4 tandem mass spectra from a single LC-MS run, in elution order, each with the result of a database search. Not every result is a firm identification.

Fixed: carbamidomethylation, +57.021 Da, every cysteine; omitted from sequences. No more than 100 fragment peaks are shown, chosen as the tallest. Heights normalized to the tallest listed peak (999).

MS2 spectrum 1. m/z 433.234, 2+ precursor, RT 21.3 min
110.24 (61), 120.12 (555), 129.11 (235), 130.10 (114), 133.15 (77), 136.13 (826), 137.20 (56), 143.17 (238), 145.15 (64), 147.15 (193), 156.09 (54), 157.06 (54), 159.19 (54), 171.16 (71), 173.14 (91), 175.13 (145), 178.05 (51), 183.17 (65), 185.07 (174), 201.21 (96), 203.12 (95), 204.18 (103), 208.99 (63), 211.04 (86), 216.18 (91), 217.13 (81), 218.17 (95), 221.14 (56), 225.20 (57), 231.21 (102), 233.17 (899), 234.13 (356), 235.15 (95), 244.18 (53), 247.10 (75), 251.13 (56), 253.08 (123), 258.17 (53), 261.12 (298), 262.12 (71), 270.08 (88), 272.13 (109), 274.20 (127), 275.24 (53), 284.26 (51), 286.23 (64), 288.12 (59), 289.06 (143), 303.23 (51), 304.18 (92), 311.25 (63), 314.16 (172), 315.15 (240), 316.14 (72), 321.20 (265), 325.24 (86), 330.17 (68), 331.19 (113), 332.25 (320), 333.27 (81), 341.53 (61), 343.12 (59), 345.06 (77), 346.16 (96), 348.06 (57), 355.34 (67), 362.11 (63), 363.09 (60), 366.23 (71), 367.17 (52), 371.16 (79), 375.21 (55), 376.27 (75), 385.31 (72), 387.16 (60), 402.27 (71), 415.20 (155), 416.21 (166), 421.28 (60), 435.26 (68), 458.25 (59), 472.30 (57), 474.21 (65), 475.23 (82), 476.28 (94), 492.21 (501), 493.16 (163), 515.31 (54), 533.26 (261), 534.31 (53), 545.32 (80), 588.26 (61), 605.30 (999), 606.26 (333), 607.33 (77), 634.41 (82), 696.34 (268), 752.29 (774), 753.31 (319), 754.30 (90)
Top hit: IFLCQGK
Probability: 95%
Also possible: none
Molecular formula: C39H64N10O10S | Monoisotopic mass: 864.4528 Da | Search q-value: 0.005
Fragment ions:
120.12: imm(F)
129.11: y1-H2O
147.15: y1
204.18: y2
233.17: a2
261.12: b2
314.16: y3-H2O
315.15: y3-NH3
332.25: y3
346.16: a3
475.23: y4-NH3
492.21: y4
493.16: y4 13C
534.31: b4
588.26: y5-NH3
605.30: y5
606.26: y5 13C
752.29: y6
753.31: y6 13C

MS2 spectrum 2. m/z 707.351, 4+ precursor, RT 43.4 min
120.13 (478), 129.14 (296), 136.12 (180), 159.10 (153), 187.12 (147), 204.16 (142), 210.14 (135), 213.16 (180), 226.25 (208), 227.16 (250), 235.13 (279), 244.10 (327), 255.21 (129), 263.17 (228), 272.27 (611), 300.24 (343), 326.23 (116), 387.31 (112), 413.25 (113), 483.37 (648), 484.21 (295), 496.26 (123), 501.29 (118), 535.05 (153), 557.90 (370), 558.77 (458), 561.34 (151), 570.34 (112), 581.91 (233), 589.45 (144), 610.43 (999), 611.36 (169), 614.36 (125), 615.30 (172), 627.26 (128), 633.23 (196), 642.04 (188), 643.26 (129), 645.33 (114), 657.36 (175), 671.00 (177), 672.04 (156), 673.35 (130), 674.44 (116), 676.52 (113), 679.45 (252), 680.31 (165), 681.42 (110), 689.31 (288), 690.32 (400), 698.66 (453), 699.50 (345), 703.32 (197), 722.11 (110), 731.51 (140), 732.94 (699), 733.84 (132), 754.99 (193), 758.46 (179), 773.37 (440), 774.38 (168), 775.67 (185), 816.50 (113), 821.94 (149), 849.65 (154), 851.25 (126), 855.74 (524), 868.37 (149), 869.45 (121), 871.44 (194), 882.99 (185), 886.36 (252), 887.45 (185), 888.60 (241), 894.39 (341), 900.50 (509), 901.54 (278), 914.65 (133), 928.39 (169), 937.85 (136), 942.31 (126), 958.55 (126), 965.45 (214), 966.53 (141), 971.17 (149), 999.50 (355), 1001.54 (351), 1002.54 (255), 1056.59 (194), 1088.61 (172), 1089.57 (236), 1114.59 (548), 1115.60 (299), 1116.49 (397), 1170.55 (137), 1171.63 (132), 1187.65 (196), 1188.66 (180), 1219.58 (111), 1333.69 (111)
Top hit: FDTNSHNHDALLKNYGLLYCFRK
Probability: 99%
Also possible: none
Molecular formula: C127H188N36O36S | Monoisotopic mass: 2825.3708 Da | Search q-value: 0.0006
Fragment ions:
120.13: imm(F)
129.14: y1-H2O
136.12: imm(Y)
235.13: a2
263.17: b2
387.31: y5++
570.34: b10++
610.43: y4
611.36: y4 13C
731.51: y11++
773.37: y5
774.38: y5 13C
855.74: y21+++
886.36: y6
894.39: b22+++
914.65: b16++
937.85: y15++
971.17: b17++
999.50: y7
1056.59: y8
1219.58: y9
1333.69: y10

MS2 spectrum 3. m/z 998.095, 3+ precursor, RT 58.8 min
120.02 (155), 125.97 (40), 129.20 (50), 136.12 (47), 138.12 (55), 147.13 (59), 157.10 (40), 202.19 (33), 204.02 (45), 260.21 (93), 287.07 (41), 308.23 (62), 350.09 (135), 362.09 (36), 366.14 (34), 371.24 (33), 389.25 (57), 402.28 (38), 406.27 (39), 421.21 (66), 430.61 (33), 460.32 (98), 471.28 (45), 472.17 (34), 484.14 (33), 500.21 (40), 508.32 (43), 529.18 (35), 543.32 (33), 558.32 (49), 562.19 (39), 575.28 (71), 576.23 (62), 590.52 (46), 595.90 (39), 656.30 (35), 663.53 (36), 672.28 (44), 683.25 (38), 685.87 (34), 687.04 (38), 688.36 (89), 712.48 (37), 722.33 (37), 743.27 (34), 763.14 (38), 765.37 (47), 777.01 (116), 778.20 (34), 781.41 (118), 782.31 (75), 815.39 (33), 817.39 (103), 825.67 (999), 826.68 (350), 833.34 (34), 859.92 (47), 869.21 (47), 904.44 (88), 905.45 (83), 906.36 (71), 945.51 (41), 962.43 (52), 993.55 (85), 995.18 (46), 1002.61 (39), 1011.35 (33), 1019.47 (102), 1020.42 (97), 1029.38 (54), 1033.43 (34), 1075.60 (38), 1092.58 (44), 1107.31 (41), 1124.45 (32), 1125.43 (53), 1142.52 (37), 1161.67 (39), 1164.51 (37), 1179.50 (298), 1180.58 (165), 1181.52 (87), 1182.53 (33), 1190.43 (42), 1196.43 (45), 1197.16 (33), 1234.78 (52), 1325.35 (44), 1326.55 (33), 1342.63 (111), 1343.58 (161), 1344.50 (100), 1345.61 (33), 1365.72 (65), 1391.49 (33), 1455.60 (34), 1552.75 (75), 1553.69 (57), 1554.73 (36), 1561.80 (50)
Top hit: no confident match

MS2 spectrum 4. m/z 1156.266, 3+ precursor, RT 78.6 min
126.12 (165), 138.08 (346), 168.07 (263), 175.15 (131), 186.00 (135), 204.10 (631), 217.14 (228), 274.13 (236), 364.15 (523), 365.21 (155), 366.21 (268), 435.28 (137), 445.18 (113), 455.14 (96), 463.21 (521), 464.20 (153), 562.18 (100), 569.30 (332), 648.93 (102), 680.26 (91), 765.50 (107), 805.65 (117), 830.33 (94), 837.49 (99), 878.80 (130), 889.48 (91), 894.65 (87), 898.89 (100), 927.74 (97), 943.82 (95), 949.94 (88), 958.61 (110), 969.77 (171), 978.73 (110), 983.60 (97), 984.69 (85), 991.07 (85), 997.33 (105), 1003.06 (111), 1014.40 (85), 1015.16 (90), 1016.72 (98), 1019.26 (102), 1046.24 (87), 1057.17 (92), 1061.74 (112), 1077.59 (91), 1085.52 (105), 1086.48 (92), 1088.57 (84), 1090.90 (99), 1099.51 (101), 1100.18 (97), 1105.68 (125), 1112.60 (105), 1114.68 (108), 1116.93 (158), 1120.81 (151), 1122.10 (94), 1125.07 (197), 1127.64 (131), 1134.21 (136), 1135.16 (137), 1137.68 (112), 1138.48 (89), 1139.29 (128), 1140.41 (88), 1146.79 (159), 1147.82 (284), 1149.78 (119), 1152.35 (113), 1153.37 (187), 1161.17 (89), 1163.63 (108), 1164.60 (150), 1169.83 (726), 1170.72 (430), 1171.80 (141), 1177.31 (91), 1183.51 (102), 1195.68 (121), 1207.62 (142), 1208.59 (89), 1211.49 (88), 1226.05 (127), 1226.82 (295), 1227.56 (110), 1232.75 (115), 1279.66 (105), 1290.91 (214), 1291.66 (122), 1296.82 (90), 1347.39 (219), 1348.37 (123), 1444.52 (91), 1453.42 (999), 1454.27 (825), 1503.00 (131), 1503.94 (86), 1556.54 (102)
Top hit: SEFVVPDLELPSWLTTGNYRIESVLSSSGKR
Probability: 90%
Also possible: none
Molecular formula: C155H244N40O50 | Monoisotopic mass: 3465.7780 Da | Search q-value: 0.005
Fragment ions:
175.15: y1
217.14: b2
364.15: b3
365.21: b3 13C
445.18: b4-H2O
463.21: b4
464.20: b4 13C
562.18: b5
1016.72: b9
1077.59: y19++
1153.37: b20++
1169.83: y21++
1226.05: y22++
1290.91: y23++
1347.39: y24++
1453.42: y26++
1503.00: y27++

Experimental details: Species sampled: Homo sapiens. CSF (1 mL) taken before anesthetic administration, centrifuged within one hour, stored at -80 °C; label-free LC-MS/MS on an Orbitrap Fusion Lumos. Conditions of this sample: material: cerebrospinal fluid. The peptides come from proteins digested with trypsin. The instrument in this experiment was Orbitrap Fusion Lumos. The fragment scans are low resolution (about ±0.5 m/z).